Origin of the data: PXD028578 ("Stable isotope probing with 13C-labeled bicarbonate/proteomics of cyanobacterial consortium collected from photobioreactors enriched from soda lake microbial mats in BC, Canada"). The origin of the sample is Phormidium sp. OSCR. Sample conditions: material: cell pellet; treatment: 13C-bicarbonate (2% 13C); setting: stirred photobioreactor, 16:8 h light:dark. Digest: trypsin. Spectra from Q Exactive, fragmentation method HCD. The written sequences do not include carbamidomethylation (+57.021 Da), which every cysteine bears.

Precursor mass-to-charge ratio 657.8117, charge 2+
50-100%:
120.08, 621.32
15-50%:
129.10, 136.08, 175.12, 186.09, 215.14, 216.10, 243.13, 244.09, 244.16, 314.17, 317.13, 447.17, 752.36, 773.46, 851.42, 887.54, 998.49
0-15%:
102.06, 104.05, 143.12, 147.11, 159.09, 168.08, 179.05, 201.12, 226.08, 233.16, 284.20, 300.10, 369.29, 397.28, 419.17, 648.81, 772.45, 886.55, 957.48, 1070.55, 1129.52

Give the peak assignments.
- 175.12: y1 +R
- 621.32: y5
- 752.36: y6 +M
- 851.42: y7 +V
- 998.49: y8 +F
- 186.09: b2 +QG
- 317.13: b3 +M
- 168.08: b2-H2O
- 300.10: b3-NH3
- 447.17: b4-NH3
- 648.81: precursor-H2O++
- 104.05: Imm-M
- 120.08: Imm-F

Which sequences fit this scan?
QGMFVMPFMAR
Conf.: very high, 99%

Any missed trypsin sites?
None present.